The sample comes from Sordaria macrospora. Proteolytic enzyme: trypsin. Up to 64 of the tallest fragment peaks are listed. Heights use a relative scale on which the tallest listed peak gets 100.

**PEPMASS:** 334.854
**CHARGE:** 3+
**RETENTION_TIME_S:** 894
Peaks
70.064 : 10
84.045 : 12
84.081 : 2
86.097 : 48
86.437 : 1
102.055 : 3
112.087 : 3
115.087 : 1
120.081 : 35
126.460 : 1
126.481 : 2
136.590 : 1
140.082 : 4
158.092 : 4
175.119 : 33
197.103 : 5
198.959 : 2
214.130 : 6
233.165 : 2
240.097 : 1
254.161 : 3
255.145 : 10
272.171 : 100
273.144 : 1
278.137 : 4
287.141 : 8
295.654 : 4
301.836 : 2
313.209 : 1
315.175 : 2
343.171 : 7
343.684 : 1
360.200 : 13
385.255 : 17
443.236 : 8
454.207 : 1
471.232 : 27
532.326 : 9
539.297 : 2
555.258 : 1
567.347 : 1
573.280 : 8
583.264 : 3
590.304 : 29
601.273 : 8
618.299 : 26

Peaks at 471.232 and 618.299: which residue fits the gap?
Spacing 147.067 -> phenylalanine (F), residue mass 147.068.

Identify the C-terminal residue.
Residue: arginine (R).

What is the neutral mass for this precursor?
Applying (m/z − 1.00728) × 3 yields 1001.540 Da.

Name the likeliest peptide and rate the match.
GREQFLPR - 99%

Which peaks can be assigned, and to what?
m/z 70.064: imm(P)
m/z 84.045: imm(E-H2O)
m/z 86.097: imm(L/I)
m/z 102.055: imm(E)
m/z 112.087: imm(R-NH3)
m/z 120.081: imm(F)
m/z 136.590: y2²⁺
m/z 158.092: y1-NH3
m/z 175.119: y1
m/z 197.103: b2-NH3
m/z 214.130: b2
m/z 254.161: y2-H2O
m/z 255.145: y2-NH3
m/z 272.171: y2
m/z 315.175: a3
m/z 343.171: b3
m/z 385.255: y3
m/z 443.236: a4
m/z 454.207: b4-NH3
m/z 471.232: b4
m/z 532.326: y4
m/z 590.304: a5
m/z 601.273: b5-NH3
m/z 618.299: b5

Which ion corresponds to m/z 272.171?
That's y2 at m/z 272.171, in other words the last 2 residues (PR), charge 1+.

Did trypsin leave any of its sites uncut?
1 skipped, after R2.

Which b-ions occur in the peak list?
b2, b3, b4 and b5.